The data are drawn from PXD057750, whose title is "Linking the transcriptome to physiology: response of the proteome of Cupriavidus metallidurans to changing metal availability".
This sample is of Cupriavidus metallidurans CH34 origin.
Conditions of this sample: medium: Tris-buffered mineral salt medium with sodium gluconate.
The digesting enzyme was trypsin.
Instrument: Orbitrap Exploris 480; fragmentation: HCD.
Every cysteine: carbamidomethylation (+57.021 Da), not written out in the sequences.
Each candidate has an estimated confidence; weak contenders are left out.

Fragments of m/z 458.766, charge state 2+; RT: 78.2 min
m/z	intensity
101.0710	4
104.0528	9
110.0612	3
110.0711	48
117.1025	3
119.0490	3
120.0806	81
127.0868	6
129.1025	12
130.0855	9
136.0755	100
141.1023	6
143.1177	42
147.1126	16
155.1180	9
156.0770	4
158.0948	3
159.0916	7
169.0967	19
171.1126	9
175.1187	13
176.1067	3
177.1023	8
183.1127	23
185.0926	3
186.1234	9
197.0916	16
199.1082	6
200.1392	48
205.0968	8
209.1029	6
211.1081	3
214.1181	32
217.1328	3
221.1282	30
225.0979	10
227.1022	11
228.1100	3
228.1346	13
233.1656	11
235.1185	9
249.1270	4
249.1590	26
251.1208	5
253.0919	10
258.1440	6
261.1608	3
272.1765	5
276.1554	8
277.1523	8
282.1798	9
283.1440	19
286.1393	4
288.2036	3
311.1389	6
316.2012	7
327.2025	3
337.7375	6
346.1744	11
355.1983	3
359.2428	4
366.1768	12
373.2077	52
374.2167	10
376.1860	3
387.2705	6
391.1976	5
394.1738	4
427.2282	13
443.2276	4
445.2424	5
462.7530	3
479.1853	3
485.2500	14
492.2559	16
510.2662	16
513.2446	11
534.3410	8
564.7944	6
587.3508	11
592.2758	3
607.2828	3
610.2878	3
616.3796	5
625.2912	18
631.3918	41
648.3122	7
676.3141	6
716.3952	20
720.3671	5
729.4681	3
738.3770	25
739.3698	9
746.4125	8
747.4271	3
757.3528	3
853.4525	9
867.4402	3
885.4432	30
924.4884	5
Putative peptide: AVDPFVLR - confident
Modifications: none | Chemical formula: C43H69N11O11 | Intensity explained: 19% | Bond coverage: 6 of 7 | Source protein: Enoyl-CoA hydratase domain-containing protein 3, mitochondrial (Rmet_3470, Q1LHN4) | Protein's organism: Cupriavidus metallidurans | Neutral mass: 915.517 Da | Order not fixed by the main ion series: A1-V2
Matched peaks: 175.12 (y(1)+), 288.20 (y(2)+), 387.27 (y(3)+), 534.34 (y(4)+), 631.39 (y(5)+), 316.20 (y(5)++), 746.41 (y(6)+), 171.11 (b(2)+), 286.14 (b(3)+), 158.09 (y(1)-NH3+), 143.12 (a(2)+), 258.14 (a(3)+), 120.08 (immonium F)
Likely also present: VNLYFLDHPEK, charge 3, m/z 458.91; its peaks: 147.11 (y(1)+), 214.12 (b(2)+), 276.16 (y(2)+), 327.20 (b(3)+), 373.21 (y(3)+), 510.27 (y(4)+), 625.29 (y(5)+), 738.38 (y(6)+), 885.44 (y(7)+)